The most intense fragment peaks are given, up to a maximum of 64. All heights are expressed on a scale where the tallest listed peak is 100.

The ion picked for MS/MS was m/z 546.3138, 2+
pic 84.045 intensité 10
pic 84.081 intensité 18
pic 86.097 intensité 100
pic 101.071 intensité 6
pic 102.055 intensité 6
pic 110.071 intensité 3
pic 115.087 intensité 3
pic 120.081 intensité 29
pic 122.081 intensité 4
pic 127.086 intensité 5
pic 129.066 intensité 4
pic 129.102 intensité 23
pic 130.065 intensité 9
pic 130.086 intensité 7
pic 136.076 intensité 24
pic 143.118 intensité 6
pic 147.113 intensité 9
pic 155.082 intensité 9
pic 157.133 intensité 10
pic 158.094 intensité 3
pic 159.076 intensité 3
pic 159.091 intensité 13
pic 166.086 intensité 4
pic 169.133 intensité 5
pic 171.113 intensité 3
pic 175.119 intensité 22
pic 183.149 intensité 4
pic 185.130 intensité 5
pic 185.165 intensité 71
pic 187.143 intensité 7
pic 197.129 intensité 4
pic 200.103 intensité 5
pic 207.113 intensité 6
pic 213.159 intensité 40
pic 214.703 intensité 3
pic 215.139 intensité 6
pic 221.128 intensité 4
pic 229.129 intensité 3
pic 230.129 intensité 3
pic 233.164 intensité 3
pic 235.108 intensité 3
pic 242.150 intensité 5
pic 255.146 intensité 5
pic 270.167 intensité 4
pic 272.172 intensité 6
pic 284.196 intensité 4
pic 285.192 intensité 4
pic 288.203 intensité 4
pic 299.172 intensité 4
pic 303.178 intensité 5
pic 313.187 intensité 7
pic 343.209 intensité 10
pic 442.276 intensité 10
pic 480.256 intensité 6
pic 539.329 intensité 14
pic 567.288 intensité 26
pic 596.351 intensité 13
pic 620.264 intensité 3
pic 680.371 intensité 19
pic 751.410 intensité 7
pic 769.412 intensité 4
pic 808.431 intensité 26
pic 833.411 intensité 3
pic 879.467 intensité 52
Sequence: VLAGAISSFAR 99%
Molecular formula: C49H82N14O14; Error: -0.4 ppm; Share of listed intensity explained: 61%; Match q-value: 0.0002; Protein: Uncharacterized protein (PANT1444_LOCUS14306, A0A7S0HUG2); Residues: 185-195; Neutral mass: 1090.613 Da; Order not fixed by the main ion series: V1-L2, S8-A10
Assigned peaks:
pic 84.045 intensité 10 = ?
pic 84.081 intensité 18 = ?
pic 86.097 intensité 100 = L/I immonium
pic 101.071 intensité 6 = int(AG-CO)
pic 102.055 intensité 6 = ?
pic 110.071 intensité 3 = ?
pic 115.087 intensité 3 = ?
pic 120.081 intensité 29 = F immonium
pic 122.081 intensité 4 = ?
pic 127.086 intensité 5 = ?
pic 129.066 intensité 4 = int(AG)
pic 129.102 intensité 23 = ?
pic 130.065 intensité 9 = ?
pic 130.086 intensité 7 = ?
pic 136.076 intensité 24 = ?
pic 143.118 intensité 6 = ?
pic 147.113 intensité 9 = ?
pic 155.082 intensité 9 = ?
pic 157.133 intensité 10 = int(LA-CO)
pic 158.094 intensité 3 = y1-NH3
pic 159.076 intensité 3 = ?
pic 159.091 intensité 13 = ?
pic 166.086 intensité 4 = ?
pic 169.133 intensité 5 = ?
pic 171.113 intensité 3 = ?
pic 175.119 intensité 22 = y1
pic 183.149 intensité 4 = ?
pic 185.130 intensité 5 = int(LA)
pic 185.165 intensité 71 = a2
pic 187.143 intensité 7 = ?
pic 197.129 intensité 4 = ?
pic 200.103 intensité 5 = int(AGA)
pic 207.113 intensité 6 = int(SF-CO)
pic 213.159 intensité 40 = b2
pic 214.703 intensité 3 = ?
pic 215.139 intensité 6 = ?
pic 221.128 intensité 4 = ?
pic 229.129 intensité 3 = y2-NH3
pic 230.129 intensité 3 = ?
pic 233.164 intensité 3 = ?
pic 235.108 intensité 3 = int(SF)
pic 242.150 intensité 5 = int(LAG)
pic 255.146 intensité 5 = ?
pic 270.167 intensité 4 = ?
pic 272.172 intensité 6 = ?
pic 284.196 intensité 4 = b3
pic 285.192 intensité 4 = ?
pic 288.203 intensité 4 = ?
pic 299.172 intensité 4 = ?
pic 303.178 intensité 5 = ?
pic 313.187 intensité 7 = int(LAGA)
pic 343.209 intensité 10 = ?
pic 442.276 intensité 10 = ?
pic 480.256 intensité 6 = y4
pic 539.329 intensité 14 = ?
pic 567.288 intensité 26 = y5
pic 596.351 intensité 13 = ?
pic 620.264 intensité 3 = ?
pic 680.371 intensité 19 = y6
pic 751.410 intensité 7 = y7
pic 769.412 intensité 4 = ?
pic 808.431 intensité 26 = y8
pic 833.411 intensité 3 = ?
pic 879.467 intensité 52 = y9

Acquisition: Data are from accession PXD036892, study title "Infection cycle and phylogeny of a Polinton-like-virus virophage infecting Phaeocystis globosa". Sample details: method: Q Exactive HF. Enzyme: trypsin. Fragmented using HCD.